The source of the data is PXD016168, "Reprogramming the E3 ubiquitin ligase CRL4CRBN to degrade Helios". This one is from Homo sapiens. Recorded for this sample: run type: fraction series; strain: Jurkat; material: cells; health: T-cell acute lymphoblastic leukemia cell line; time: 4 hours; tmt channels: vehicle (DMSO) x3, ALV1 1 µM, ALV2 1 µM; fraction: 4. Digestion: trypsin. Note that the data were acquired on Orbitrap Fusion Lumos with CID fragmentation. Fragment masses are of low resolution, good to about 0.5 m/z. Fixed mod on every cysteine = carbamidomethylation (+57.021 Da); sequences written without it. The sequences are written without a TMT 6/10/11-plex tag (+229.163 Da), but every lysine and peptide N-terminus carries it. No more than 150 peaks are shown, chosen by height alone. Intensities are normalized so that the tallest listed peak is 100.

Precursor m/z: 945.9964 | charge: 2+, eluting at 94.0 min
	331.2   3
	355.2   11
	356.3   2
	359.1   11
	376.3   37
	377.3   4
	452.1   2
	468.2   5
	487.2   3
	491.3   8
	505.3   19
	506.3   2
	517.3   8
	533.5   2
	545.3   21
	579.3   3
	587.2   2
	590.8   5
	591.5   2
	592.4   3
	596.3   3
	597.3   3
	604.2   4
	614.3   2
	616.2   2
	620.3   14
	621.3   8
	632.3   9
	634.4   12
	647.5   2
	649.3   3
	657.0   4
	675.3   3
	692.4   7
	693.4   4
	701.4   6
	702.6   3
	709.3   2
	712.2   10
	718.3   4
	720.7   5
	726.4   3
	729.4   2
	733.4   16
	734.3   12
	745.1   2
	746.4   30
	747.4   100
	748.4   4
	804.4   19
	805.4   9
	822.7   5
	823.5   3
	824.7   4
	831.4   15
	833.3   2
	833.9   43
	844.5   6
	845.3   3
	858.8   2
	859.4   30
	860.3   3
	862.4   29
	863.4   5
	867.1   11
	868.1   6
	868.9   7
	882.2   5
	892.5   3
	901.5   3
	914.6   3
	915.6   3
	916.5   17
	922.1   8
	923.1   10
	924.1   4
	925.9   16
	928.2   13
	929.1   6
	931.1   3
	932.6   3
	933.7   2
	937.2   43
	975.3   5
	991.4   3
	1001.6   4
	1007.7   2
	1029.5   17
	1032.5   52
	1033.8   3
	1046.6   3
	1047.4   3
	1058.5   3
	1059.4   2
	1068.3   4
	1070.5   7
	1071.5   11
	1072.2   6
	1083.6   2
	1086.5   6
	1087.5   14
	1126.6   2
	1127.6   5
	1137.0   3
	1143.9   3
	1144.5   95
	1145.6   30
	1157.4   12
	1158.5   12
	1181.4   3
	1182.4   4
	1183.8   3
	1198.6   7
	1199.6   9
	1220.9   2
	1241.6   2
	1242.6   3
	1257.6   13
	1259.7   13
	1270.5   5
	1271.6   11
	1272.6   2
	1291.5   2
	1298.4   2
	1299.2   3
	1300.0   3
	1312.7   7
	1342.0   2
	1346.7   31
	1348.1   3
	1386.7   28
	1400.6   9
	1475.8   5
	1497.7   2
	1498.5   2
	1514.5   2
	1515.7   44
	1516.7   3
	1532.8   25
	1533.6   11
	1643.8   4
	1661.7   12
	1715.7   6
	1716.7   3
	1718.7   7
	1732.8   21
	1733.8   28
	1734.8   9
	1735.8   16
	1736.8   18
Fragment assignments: 747.4 (y4), 1144.5 (b9), 1032.5 (y7), 1515.7 (b12), 937.2 (parent-H2O++), 376.3 (y1), 1346.7 (y10), 1145.6 (y8), 746.4 (b5), 859.4 (b6), 862.4 (y5), 1386.7 (b11), 1532.8 (y12), 545.3 (b3), 505.3 (y2), 1029.5 (b8), 916.5 (b7), 831.4 (a6), 1257.6 (b10), 1259.7 (y9), 634.4 (y3), 1533.6 (y12 isotope), 359.1 (b1), 632.3 (b4), 517.3 (a3), 844.5 (y5-H2O), 1475.8 (y11), 863.4 (y5 isotope), 377.3 (y1 isotope), 604.2 (a4), 748.4 (y4 isotope), 718.3 (a5), 1242.6 (y9-NH3), 1516.7 (b12 isotope), 860.3 (b6 isotope), 331.2 (a1), 1497.7 (b12-H2O), 614.3 (b4-H2O), 1241.6 (y9-H2O), 1498.5 (b12-H2O isotope), 506.3 (y2 isotope), 1126.6 (b9-H2O)
Match: EGESNLGLDLEEK
P(correct): 90%
Mass error: -10.9 ppm; Intensity explained: 54%; Backbone bonds with an ion: 12 of 12; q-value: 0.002; Protein: Small integral membrane protein 24 (SMIM24, O75264); Protein's organism: Homo sapiens; Order not shown by the fragments: none